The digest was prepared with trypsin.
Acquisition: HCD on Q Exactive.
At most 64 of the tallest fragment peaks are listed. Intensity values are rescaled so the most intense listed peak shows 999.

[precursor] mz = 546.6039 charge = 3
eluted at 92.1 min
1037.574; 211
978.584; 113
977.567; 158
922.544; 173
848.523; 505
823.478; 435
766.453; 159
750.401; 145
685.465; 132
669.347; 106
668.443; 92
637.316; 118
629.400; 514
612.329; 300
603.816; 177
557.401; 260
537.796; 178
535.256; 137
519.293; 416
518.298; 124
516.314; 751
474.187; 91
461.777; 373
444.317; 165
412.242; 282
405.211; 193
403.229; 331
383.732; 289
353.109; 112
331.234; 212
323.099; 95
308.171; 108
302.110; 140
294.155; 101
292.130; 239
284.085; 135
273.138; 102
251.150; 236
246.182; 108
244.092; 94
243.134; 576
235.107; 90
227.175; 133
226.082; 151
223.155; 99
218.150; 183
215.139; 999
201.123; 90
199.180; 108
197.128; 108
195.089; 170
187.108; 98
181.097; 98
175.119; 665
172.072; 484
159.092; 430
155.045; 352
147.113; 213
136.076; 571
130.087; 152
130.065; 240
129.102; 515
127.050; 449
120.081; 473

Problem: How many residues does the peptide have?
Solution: Its length is 14 residues.

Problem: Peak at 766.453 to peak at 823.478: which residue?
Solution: The match is glycine (G): gap 57.025, residue mass 57.021.

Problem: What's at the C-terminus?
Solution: The residue is arginine (R).

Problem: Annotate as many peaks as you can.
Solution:
* 175.119 = y1
* 403.229 = y3
* 516.314 = y4
* 629.400 = y5
* 766.453 = y6
* 383.732 = y6++
* 823.478 = y7
* 412.242 = y7++
* 922.544 = y8
* 461.777 = y8++
* 1037.574 = y9
* 519.293 = y9++
* 612.329 = y10++
* 669.347 = y11++
* 172.072 = b2
* 603.816 = y10-NH3++
* 155.045 = b2-NH3
* 284.085 = b3-NH3
* 195.089 = GH internal
* 199.180 = II-CO internal
* 223.155 = HI-CO internal
* 226.082 = NE-H2O internal
* 227.175 = II internal
* 244.092 = NE internal
* 251.150 = HI internal
* 294.155 = VGH internal
* 308.171 = GHI internal
* 159.092 = imm. W

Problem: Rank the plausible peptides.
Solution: GNENWDVGHIILDR [99%]